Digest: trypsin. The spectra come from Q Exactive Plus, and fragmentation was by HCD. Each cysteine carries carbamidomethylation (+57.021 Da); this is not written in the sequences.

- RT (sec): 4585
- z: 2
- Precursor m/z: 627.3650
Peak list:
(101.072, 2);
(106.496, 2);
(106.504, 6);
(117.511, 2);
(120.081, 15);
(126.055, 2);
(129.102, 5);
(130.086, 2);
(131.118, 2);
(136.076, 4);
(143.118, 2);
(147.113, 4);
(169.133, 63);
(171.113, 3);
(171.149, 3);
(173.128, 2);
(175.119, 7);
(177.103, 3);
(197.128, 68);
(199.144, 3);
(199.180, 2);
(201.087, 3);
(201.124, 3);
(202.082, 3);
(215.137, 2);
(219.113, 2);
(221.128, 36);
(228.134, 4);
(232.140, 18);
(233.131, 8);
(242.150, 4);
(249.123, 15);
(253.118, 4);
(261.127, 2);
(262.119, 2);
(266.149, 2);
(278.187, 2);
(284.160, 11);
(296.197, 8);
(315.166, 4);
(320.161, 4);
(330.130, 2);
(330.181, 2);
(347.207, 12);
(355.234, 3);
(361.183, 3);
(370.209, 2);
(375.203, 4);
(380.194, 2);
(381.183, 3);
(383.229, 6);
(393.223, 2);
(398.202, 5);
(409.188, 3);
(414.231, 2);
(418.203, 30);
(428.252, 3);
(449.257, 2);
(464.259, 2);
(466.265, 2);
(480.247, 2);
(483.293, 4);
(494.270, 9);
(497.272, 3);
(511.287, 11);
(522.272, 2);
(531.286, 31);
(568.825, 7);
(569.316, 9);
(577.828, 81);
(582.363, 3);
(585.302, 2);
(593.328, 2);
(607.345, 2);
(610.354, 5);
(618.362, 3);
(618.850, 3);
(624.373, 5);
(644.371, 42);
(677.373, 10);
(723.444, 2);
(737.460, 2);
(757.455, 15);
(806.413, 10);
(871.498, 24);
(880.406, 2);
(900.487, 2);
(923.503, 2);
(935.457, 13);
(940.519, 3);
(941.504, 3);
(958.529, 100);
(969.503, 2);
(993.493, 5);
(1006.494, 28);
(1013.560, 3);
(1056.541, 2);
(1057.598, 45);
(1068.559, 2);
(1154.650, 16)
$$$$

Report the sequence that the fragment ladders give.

The 2+ precursor at m/z 627.3650 corresponds to a neutral mass of 1252.715 Da.

The y ions, taken from the C-terminus, build up from water plus a proton (19.018):
y1 175.119: +156.101 = R
y2 232.140: +57.021 = G
y3 361.183: +129.043 = E
y4 418.203: +57.020 = G
y5 531.286: +113.083 = L/I
y6 644.371: +113.085 = L/I
y7 757.455: +113.084 = L/I
y8 871.498: +114.043 = N
y9 958.529: +87.031 = S
y10 1057.598: +99.069 = V
y11 1154.650: +97.052 = P
Remainder from the last y ion to MH+: 99.07 = V

In the b series, reading runs from the N-terminus and begins at a proton (1.007):
b2 197.128: +196.121 = maybe P + V; order not shown
b3 296.197: +99.069 = V
b4 383.229: +87.032 = S
b5 497.272: +114.043 = N
b6 610.354: +113.082 = L/I
b7 723.444: +113.090 = L/I

Calculated mass 1252.714 Da; matched peptide VPVSNLLLGEGR. Note that the steps do not separate L from I.

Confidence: 99%
Peak annotations:
  958.529 y(9)
  577.828 y(11)^2
  197.128 b(2)
  169.133 a(2)
  1057.598 y(10)
  644.371 y(6)
  531.286 y(5)
  418.203 y(4)
  871.498 y(8)
  232.140 y(2)
  1154.650 y(11)
  757.455 y(7)
  284.160 internal PVS
  511.287 internal PVSNL
  569.316 y(11)-NH3^2
  296.197 b(3)
  175.119 y(1)
  568.825 y(11)-H2O^2
  383.229 b(4)
  624.373 internal PVSNLL
  398.202 internal PVSN
  610.354 b(6)
  315.166 internal SNL
  228.134 internal NL
  361.183 y(3)
  171.113 internal LG
  618.850 precursor-NH3^2
  428.252 internal SNLL
  582.363 a(6)
  940.519 y(9)-H2O
  497.272 b(5)
  202.082 internal SN
  618.362 precursor-H2O^2
  941.504 y(9)-NH3
  355.234 a(4)
  593.328 b(6)-NH3
  278.187 b(3)-H2O
  266.149 internal PVS-H2O
  723.444 b(7)
  480.247 b(5)-NH3
  143.118 internal LG-CO
  414.231 internal VSNL